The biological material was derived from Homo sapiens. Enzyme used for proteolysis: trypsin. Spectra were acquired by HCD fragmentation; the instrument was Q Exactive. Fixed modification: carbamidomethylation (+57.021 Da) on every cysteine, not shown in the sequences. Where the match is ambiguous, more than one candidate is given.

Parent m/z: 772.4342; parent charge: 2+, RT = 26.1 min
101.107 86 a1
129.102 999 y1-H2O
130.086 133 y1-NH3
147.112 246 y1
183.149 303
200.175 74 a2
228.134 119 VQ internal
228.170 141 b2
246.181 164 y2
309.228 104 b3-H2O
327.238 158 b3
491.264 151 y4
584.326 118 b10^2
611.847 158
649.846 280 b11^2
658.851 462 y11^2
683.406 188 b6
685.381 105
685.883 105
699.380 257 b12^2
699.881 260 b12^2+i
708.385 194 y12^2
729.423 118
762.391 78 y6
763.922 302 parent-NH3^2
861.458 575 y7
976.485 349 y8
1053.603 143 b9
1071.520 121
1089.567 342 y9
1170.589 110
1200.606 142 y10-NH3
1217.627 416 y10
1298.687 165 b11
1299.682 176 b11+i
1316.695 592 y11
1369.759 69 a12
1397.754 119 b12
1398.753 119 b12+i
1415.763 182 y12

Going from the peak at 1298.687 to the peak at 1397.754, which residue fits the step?
The gap equals 99.067 and corresponds to valine (V), which has a residue mass of 99.068.

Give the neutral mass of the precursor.
1542.854 Da, from (m/z − 1.00728) × 2.

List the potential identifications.
- KVVQLDVRDNMVK: 0.99